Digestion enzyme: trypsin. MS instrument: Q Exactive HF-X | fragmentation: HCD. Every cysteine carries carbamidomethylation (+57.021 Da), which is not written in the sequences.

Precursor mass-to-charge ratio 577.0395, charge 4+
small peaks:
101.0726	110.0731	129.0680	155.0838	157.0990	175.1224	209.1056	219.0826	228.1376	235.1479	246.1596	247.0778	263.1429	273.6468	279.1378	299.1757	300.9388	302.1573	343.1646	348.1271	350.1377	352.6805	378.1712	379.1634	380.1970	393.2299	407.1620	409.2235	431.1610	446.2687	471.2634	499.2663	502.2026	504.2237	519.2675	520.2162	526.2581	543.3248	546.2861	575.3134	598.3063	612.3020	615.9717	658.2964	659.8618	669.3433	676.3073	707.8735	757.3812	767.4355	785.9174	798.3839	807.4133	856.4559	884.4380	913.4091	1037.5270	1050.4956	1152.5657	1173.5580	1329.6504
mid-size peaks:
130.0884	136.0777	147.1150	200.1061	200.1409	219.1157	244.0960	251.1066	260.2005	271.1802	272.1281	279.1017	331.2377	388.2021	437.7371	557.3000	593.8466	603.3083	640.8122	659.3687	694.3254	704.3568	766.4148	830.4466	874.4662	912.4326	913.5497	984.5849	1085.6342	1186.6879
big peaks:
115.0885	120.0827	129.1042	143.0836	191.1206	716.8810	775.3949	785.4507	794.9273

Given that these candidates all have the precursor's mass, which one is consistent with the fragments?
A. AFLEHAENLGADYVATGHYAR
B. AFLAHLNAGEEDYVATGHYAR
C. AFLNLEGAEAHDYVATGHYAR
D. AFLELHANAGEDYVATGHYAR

A = AFLEHAENLGADYVATGHYAR.

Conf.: 0.99
Fragment assignments: immonium H = 110.0731, immonium F = 120.0827, immonium Y = 136.0777, y1 = 175.1224, a2 = 191.1206, b2 = 219.1157, internal-GAD = 244.0960, y2 = 246.1596, y4^2+ = 273.6468, y5^2+ = 302.1573, internal-ADY = 350.1377, y6^2+ = 352.6805, internal-DYV = 378.1712, internal-LEH = 380.1970, y7^2+ = 388.2021, internal-GADY = 407.1620, y3 = 409.2235, y8^2+ = 437.7371, y9^2+ = 519.2675, y4 = 546.2861, b5 = 598.3063, y5 = 603.3083, y11^2+ = 612.3020, y12^2+ = 640.8122, b6 = 669.3433, y6 = 704.3568, y7-H2O = 757.3812, y7 = 775.3949, b7 = 798.3839, y8-H2O = 856.4559, y8 = 874.4662, a8 = 884.4380, b8 = 912.4326, y9 = 1037.5270, y10 = 1152.5657
Probable second peptide in the scan: AAGVDMTTAKPIEDALK/3 at m/z 577.65, with b2 = 143.0836, y1 = 147.1150, b3 = 200.1061, y2 = 260.2005, b4 = 299.1757, y3 = 331.2377, y4 = 446.2687, y5 = 575.3134, y7 = 785.4507, y8 = 913.5497, y9 = 984.5849, y10 = 1085.6342, y11 = 1186.6879